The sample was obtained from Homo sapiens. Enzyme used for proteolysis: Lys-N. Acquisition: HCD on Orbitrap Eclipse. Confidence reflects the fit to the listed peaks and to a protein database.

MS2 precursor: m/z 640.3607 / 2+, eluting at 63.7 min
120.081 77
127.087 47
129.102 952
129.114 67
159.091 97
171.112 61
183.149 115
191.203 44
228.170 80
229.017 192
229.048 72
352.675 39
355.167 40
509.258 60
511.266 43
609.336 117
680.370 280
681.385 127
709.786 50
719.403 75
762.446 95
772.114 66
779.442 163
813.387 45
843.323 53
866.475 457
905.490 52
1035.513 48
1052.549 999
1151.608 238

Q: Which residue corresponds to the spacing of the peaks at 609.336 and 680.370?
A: With a residue mass of 71.037, alanine (A) matches the gap of 71.034.

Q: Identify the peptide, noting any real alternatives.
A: KVWSVASTVRF
Est. probability: 99%

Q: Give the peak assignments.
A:
120.081,imm(F)
129.114,imm(R)
159.091,imm(W)
171.112,internal VA
228.170,b2
609.336,y5
680.370,y6
779.442,y7
866.475,y8
1035.513,y9-NH3
1052.549,y9
1151.608,y10

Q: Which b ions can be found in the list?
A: b2.

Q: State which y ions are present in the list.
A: y5, y6, y7, y8, y9 and y10.